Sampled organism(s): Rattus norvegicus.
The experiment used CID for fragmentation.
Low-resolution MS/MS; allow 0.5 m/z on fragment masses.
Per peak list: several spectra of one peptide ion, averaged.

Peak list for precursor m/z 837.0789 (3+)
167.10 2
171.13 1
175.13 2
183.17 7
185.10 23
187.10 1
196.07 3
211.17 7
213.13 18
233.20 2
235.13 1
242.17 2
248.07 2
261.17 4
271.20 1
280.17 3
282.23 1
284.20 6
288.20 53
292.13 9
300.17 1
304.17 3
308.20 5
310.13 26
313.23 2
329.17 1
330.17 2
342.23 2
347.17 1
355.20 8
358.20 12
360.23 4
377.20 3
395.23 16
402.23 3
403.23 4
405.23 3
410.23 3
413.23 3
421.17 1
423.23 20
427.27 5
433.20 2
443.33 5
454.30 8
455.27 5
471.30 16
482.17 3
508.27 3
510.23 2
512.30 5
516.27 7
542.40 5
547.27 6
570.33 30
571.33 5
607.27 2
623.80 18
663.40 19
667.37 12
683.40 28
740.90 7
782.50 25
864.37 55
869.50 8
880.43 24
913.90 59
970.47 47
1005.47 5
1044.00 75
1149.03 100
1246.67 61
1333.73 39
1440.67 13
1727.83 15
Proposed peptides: {"DPPIFLVSC[Carbamidomethyl]FSPSFHDFLDLR": "high"}
Mods: carbamidomethylation on C9; Calculated monoisotopic mass: 2508.2148 Da; Order taken from the database: D1-P2, P12-D16
Ions assigned:
m/z 1149.03: y19 2+
m/z 1044.00: y17 2+
m/z 1246.67: y10
m/z 913.90: y15 2+
m/z 864.37: y14 2+
m/z 288.20: y2
m/z 970.47: y16 2+
m/z 1333.73: y11
m/z 570.33: b5
m/z 683.40: b6
m/z 310.13: b3
m/z 782.50: b7
m/z 185.10: a2
m/z 423.23: b4
m/z 663.40: y5
m/z 213.13: b2
m/z 623.80: y10 2+ or b11-H2O 2+
m/z 395.23: a4
m/z 1727.83: y14
m/z 667.37: y11 2+
m/z 292.13: b3-H2O
m/z 869.50: b8
m/z 516.27: y4
m/z 740.90: y12 2+
m/z 571.33: b5 isotope
m/z 403.23: y3
m/z 405.23: b4-H2O
m/z 175.13: y1